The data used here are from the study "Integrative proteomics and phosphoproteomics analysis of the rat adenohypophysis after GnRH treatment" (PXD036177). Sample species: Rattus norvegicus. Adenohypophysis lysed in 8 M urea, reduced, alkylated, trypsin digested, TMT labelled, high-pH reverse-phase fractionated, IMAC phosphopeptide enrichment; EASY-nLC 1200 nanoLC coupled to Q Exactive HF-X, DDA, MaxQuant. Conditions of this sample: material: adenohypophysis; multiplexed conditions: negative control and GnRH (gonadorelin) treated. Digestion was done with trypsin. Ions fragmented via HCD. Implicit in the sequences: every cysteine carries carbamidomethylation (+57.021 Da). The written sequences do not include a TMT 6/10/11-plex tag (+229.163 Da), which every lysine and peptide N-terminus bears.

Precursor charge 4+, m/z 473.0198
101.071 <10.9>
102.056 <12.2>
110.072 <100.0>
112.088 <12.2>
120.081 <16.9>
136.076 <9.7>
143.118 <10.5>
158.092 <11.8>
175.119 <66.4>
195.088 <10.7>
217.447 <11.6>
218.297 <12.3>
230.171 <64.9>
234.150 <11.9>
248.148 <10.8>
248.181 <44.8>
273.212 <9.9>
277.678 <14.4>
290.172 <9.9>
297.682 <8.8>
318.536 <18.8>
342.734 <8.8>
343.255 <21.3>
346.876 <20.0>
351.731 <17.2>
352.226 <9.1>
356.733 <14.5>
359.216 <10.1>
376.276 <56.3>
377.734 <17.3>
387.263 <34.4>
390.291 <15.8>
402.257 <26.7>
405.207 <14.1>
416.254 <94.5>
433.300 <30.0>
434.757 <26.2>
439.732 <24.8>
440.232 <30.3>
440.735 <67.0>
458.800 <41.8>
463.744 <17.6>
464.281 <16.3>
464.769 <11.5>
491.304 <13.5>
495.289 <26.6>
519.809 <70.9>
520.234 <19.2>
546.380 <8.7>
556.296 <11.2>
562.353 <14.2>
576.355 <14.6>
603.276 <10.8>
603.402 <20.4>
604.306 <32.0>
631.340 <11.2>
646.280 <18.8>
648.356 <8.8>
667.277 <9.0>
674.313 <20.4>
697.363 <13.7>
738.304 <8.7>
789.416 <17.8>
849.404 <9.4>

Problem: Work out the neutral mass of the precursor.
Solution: Result 1888.050 Da; calc: (m/z − 1.00728) × 4.

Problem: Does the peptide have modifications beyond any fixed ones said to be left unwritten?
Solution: No reportable modification.

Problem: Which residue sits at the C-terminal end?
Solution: The residue is lysine (K).

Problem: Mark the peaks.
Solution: 376.276: y1+, 433.300: y2+, 359.216: y4++, 556.296: y7++, 648.356: y9++, 495.289: b2+, 248.148: b2++, 297.682: b3++, 101.071: imm Q, 102.056: imm E, 110.072: imm H, 120.081: imm F, 230.171: cleaved tag

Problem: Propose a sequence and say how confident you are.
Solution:
* QHVALHQEFHGK: 99%